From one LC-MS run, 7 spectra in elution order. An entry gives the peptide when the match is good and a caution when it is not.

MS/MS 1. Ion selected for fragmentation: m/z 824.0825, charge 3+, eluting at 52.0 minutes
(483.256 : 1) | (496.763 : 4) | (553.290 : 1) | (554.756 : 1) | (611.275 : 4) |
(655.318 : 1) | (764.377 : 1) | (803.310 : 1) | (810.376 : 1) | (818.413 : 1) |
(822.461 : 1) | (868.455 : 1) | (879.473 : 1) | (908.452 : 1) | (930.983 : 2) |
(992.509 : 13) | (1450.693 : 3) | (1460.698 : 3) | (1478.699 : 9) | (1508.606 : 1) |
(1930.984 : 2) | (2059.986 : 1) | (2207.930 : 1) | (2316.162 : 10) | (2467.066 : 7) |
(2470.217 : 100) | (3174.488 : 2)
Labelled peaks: y10++ = 496.763 | b8 = 611.275 | prec-NH3+++ = 818.413 | y8 = 822.461 | y9 = 879.473 | y10 = 992.509 | b17-H2O = 1460.698 | b17 = 1478.699 | y20 = 1930.984 | y25 = 2316.162 | prec = 2470.217
Top hit: GPP(+15.99)GSAGAP(+15.99)GKDGLNGLP(+15.99)GP(+15.99)IGPP(+15.99)GPR, 10%; GPP(+15.99)GSAGAP(+15.99)GKDGLNGLP(+15.99)GPIGP(+15.99)P(+15.99)GPR, 10%; GPP(+15.99)GSAGAP(+15.99)GKDGLNGLP(+15.99)GPIGPP(+15.99)GP(+15.99)R, 10%
The peaks do not settle the modification site.

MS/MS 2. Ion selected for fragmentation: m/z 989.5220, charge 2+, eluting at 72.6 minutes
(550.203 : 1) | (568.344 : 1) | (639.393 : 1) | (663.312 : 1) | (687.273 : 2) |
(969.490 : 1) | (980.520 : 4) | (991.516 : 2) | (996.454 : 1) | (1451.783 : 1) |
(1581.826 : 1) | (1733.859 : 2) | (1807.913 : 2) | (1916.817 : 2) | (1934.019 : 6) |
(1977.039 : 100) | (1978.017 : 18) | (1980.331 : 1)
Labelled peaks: b5 = 550.203 | y5 = 568.344 | y6 = 639.393 | b6 = 687.273 | prec-H2O++ = 980.520 | b9 = 996.454 | y14 = 1581.826 | y16 = 1807.913 | prec = 1978.017
Top hit: VAPEEHPVLLTEAPLNPK plus an aluminium ion in place of three protons (+23.958 Da), site not determined, 40%

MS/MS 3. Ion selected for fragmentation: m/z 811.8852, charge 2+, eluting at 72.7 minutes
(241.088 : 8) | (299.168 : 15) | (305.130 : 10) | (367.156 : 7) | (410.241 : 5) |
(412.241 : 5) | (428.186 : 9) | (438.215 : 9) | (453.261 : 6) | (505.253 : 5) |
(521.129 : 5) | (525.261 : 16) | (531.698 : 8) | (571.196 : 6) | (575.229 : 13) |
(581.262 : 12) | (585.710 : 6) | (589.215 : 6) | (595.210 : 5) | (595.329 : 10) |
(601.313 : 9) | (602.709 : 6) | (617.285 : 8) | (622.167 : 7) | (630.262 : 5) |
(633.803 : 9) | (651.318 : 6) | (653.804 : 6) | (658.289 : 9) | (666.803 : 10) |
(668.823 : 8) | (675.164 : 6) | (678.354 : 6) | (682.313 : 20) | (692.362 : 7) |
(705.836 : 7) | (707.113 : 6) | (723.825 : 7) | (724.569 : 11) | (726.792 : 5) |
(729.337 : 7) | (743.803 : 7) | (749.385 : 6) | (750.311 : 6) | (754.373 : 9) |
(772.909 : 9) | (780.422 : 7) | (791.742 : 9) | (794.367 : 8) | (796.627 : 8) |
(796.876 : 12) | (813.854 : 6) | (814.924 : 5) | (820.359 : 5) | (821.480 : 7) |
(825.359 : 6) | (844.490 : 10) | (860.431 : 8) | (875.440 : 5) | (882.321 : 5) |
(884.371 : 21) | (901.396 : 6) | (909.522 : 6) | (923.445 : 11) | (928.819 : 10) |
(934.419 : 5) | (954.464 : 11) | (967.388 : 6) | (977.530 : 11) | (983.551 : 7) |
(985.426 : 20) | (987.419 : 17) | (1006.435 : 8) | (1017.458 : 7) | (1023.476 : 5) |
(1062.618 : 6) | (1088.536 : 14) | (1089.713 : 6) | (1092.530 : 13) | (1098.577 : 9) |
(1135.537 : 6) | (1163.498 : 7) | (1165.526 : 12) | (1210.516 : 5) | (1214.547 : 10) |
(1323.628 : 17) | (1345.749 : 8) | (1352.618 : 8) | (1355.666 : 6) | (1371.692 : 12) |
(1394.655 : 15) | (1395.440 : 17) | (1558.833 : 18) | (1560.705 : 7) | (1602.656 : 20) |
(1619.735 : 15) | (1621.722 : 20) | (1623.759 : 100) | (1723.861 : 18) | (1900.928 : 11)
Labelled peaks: b4-H2O = 410.241 | b5 = 525.261 | y5 = 581.262 | y12-NH3++ = 653.804 | y6 = 682.313 | y14++ = 754.373 | y8 = 884.371 | b9-H2O = 923.445 | y9 = 985.426 | y12 = 1323.628 | y13 = 1394.655
Top hit: DLAKD(-18.01)ITSDTSGDFR, 75%

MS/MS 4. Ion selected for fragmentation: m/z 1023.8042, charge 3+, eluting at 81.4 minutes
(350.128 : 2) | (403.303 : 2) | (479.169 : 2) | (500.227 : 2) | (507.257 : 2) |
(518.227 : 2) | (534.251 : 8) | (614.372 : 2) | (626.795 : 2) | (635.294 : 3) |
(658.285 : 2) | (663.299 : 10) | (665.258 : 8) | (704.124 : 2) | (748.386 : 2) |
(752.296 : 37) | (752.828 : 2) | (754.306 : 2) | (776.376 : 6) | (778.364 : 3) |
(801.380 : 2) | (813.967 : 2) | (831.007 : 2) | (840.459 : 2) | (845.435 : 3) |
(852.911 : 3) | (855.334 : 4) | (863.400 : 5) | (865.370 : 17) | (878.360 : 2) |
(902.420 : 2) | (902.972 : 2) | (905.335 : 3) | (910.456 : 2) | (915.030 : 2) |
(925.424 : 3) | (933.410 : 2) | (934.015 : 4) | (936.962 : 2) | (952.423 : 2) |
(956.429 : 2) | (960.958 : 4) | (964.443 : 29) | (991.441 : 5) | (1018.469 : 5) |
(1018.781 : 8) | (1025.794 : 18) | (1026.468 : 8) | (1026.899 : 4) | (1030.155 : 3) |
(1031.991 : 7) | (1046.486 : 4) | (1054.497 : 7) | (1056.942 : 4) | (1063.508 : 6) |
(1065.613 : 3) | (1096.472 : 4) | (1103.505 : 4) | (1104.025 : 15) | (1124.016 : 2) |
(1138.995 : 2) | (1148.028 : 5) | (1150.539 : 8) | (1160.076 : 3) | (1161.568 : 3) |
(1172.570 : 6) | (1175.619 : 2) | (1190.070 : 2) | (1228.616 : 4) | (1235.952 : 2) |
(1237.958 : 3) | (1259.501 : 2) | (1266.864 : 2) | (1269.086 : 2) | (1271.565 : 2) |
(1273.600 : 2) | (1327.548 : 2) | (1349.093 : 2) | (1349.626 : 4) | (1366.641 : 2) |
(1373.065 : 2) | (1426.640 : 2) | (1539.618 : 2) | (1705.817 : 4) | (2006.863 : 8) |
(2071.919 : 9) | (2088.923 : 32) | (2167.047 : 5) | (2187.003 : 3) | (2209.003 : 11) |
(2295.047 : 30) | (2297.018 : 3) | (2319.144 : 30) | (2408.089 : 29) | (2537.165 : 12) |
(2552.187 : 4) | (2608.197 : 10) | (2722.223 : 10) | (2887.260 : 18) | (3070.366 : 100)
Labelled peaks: y4-H2O = 500.227 | y4 = 518.227 | y5 = 665.258 | y6 = 752.296 | y7-CH4SO = 801.380 | y7 = 865.370 | y8 = 964.443 | y9-NH3 = 1046.486 | y9 = 1063.508 | b10 = 1150.539 | y21++ = 1190.070 | y12-NH3 = 1349.626 | y12 = 1366.641 | b18 = 2006.863 | b19-NH3 = 2088.923 | b20-H2O = 2187.003 | b23 = 2552.187
Top hit: VLYDAELSQMQ(+0.98)THVSDTSVVLSM(+15.99)DNNR, 30%; VLYDAELSQ(+0.98)MQTHVSDTSVVLSM(+15.99)DNNR, 25%; VLYDAELSQMQTHVSDTSVVLSM(+15.99)DNNR with an M+1 precursor, 25%

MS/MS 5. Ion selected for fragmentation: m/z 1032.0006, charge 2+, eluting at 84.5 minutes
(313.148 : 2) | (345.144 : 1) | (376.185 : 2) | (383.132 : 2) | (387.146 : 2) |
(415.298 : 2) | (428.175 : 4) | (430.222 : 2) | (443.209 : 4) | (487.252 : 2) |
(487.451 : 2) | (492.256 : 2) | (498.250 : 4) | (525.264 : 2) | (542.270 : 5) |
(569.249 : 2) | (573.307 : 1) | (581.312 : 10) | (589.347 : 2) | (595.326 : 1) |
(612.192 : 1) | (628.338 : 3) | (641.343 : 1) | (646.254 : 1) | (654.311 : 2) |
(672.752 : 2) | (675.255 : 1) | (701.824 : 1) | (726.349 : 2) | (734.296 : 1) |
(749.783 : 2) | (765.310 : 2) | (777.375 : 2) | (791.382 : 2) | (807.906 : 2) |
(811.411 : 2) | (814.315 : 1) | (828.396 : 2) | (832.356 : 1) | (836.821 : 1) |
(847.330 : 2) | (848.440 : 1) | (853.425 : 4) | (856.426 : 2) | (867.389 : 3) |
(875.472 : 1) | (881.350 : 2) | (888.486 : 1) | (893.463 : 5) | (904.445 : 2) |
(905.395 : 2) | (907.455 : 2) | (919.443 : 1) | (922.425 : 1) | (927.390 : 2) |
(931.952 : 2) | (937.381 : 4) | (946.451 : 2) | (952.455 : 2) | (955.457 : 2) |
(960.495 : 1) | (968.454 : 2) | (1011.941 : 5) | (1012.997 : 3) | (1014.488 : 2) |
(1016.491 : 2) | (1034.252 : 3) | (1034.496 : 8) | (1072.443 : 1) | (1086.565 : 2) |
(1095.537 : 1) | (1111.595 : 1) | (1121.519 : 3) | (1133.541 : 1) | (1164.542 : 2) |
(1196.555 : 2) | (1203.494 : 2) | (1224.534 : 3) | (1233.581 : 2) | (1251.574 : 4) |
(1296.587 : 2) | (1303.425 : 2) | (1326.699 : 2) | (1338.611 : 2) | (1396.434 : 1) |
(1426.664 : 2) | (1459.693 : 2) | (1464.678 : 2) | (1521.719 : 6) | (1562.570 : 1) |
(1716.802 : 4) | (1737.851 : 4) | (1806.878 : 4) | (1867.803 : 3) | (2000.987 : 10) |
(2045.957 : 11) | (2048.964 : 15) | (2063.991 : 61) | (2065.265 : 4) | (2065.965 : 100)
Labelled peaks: no ion series assigned
Top hit: no peptide assigned

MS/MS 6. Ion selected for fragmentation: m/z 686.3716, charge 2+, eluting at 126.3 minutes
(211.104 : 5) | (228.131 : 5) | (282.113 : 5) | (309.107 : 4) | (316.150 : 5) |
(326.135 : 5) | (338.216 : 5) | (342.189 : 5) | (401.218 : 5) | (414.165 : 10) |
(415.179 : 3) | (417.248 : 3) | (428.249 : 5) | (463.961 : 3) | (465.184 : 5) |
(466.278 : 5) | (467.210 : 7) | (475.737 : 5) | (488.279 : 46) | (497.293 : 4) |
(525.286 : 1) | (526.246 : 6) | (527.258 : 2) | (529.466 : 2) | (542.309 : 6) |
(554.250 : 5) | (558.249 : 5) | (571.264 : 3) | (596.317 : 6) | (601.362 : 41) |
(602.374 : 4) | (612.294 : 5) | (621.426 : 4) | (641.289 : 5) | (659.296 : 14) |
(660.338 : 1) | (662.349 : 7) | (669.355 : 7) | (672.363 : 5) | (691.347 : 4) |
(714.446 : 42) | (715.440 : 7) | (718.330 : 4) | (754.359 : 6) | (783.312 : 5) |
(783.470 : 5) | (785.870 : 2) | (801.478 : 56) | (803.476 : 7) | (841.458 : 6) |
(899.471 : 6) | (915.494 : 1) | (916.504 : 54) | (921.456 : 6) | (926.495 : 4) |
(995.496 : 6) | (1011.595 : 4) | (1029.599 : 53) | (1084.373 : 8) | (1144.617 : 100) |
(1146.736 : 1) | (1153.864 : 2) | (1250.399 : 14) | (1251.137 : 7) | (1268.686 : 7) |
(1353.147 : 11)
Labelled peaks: b2-NH3 = 211.104 | b2 = 228.131 | internal-LDS = 316.150 | b3-NH3 = 326.135 | y3 = 417.248 | y4 = 488.279 | b5-NH3 = 554.250 | b5 = 571.264 | y5 = 601.362 | y6 = 714.446 | b7-NH3 = 754.359 | y7-H2O = 783.470 | y7 = 801.478 | y8-NH3 = 899.471 | y8 = 916.504 | y9 = 1029.599 | y10 = 1144.617
Top hit: NLDLDSIIAE(+14.02)VR, 75%; NLDLDSIIAEVR(+14.02), 10%
The peaks do not settle the modification site.

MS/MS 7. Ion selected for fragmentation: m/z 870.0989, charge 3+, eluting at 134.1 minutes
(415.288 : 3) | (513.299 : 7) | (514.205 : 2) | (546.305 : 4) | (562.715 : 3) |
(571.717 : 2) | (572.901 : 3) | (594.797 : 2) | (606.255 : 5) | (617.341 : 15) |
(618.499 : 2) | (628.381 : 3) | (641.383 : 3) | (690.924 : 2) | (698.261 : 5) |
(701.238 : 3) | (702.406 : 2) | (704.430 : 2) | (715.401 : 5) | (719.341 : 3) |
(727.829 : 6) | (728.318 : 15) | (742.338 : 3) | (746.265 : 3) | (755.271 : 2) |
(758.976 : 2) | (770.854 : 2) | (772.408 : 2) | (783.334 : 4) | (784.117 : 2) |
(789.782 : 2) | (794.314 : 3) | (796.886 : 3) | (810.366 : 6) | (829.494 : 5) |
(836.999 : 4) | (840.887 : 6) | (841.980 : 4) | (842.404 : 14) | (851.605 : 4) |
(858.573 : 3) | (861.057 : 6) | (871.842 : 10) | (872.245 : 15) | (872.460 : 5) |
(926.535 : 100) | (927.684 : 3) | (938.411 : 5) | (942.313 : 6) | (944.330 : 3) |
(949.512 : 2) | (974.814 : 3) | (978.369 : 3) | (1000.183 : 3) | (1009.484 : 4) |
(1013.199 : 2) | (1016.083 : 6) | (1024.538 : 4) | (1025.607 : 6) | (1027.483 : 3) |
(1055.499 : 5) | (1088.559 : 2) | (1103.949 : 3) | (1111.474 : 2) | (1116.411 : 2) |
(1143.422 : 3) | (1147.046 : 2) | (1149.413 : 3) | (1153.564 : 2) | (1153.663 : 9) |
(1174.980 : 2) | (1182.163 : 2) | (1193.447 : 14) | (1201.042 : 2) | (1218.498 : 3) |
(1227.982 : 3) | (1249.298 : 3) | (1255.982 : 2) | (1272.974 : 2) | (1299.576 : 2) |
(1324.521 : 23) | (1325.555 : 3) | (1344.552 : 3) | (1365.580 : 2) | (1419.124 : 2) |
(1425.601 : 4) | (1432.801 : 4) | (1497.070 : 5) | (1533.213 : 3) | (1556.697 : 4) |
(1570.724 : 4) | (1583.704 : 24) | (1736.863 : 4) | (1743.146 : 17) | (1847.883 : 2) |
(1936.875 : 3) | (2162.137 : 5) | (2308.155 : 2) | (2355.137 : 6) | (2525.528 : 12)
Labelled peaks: y10++ = 513.299 | y5 = 546.305 | y6 = 617.341 | b6 = 698.261 | y8 = 829.494 | y9 = 926.535 | b8 = 942.313 | y10 = 1025.607 | y11 = 1153.663 | b12-NH3 = 1325.555 | b14 = 1583.704
Top hit: TSIEDQDELSSLLQVPLVAGTVNR with an aluminium ion in place of three protons (+23.958 Da); the site is not settled, 40%

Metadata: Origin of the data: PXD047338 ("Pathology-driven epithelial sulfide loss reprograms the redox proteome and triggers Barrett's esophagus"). The sample originates from Homo sapiens. Proteolytic enzyme: trypsin. The instrument used was timsTOF Pro 2.